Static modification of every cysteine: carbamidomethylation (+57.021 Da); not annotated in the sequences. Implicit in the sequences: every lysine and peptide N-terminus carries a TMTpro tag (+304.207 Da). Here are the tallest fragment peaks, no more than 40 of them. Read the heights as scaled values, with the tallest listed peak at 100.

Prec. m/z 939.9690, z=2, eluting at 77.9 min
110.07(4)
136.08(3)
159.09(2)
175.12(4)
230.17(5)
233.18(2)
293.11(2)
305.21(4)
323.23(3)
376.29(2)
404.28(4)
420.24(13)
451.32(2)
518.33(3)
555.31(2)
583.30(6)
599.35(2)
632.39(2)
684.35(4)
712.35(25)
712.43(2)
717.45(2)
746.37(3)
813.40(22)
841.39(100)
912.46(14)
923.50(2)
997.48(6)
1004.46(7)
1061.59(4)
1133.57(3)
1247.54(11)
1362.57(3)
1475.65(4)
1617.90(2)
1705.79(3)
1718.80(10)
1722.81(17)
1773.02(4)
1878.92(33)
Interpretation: VIDAGDEEWWQAR
Posterior probability: 90%
Modifications: only the fixed ones
Elemental formula: C78[13C]7H124N20[15N]2O26
Precursor mass error: +0.1 ppm
Bonds covered: 6 of 12
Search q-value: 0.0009
Observed mass: 1877.923 Da
Order not fixed by the main ion series: A4-D6, W9-A12
Fragment ions:
110.07(4) <unassigned>
136.08(3) <unassigned>
159.09(2) <Imm-W>
175.12(4) <y1>
230.17(5) <unassigned>
233.18(2) <unassigned>
293.11(2) <unassigned>
305.21(4) <whole tag>
323.23(3) <unassigned>
376.29(2) <a1>
404.28(4) <b1>
420.24(13) <unassigned>
451.32(2) <unassigned>
518.33(3) <unassigned>
555.31(2) <unassigned>
583.30(6) <unassigned>
599.35(2) <unassigned>
632.39(2) <b3>
684.35(4) <unassigned>
712.35(25) <unassigned>
712.43(2) <unassigned>
717.45(2) <unassigned>
746.37(3) <y5>
813.40(22) <unassigned>
841.39(100) <unassigned>
912.46(14) <unassigned>
923.50(2) <unassigned>
997.48(6) <unassigned>
1004.46(7) <y7>
1061.59(4) <unassigned>
1133.57(3) <b8>
1247.54(11) <y10>
1362.57(3) <y11>
1475.65(4) <y12>
1617.90(2) <unassigned>
1705.79(3) <unassigned>
1718.80(10) <unassigned>
1722.81(17) <unassigned>
1773.02(4) <unassigned>
1878.92(33) <precursor>

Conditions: Biological source: Rattus norvegicus. Conditions of this sample: material: hippocampus; time: young adult (8 weeks old at start); tmt mix: ethanol gavage and water gavage rats; fraction: 17. Protein digestion was performed with trypsin. Instrument used: Q Exactive HF.